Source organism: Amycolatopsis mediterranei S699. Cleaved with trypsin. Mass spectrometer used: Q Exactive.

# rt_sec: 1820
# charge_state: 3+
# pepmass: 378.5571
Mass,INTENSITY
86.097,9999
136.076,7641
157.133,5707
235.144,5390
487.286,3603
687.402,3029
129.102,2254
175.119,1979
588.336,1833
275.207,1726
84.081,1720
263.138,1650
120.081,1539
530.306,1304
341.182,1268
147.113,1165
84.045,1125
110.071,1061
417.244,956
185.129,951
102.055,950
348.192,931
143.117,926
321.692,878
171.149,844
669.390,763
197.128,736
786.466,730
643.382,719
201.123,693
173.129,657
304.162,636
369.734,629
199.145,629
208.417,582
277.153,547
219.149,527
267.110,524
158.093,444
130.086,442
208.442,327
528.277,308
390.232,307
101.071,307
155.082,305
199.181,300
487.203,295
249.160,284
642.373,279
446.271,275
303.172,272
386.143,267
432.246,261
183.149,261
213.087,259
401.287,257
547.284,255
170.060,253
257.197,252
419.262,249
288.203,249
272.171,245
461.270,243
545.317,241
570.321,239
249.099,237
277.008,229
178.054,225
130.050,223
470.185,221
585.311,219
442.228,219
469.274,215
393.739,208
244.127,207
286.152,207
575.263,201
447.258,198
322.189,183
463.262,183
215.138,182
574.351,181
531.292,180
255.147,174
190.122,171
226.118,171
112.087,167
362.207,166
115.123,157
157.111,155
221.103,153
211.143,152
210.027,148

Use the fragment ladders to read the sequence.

The precursor ion (m/z 378.5571, charge 3+) has a neutral mass of 1132.649 Da.

With water plus a proton (19.018) as the starting point, the y ladder from the C-terminus reads:
y1 147.113: +128.095 = K
y2 275.207: +128.094 = K
y3 390.232: +115.025 = D
y4 487.286: +97.054 = P
y5 588.336: +101.050 = T
y6 687.402: +99.066 = V
y7 786.466: +99.064 = V
Gap between the last y ion and the whole peptide (MH+): 347.19 = residues not identified by this step

Stepping through the b ions from the N-terminus, beginning from a proton (1.007):
b2 185.129: +184.122 = a gap that may be A + L/I (this step gives no order)
b3 348.192: +163.063 = Y
b4 447.258: +99.066 = V

So far the sequence reads [gap 184.122]YVVTPDKK, with masses in place of the unread parts.

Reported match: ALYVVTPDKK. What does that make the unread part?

The gap of 184.122 is AL, calculated 184.121.
The peptide's calculated mass is 1132.649 Da.

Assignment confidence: 0.99
Annotation: {"84.081": "imm. K-NH3", "86.097": "imm. L/I", "129.102": "y1-H2O", "130.086": "y1-NH3", "136.076": "imm. Y", "147.113": "y1", "157.133": "a2", "171.149": "VV-CO internal", "173.129": "VT-CO internal", "185.129": "b2", "199.145": "VV internal", "201.123": "VT internal", "213.087": "PD internal", "235.144": "y4-H2O(2+)", "244.127": "DK internal", "249.160": "LY-CO internal", "257.197": "y2-H2O", "263.138": "YV internal", "275.207": "y2", "277.153": "LY internal", "341.182": "PDK internal", "348.192": "b3", "362.207": "YVV internal", "390.232": "y3", "393.739": "y7(2+)", "419.262": "a4", "442.228": "TPDK internal", "447.258": "b4", "469.274": "y4-H2O", "487.286": "y4", "570.321": "y5-H2O", "588.336": "y5", "669.390": "y6-H2O", "687.402": "y6", "786.466": "y7"}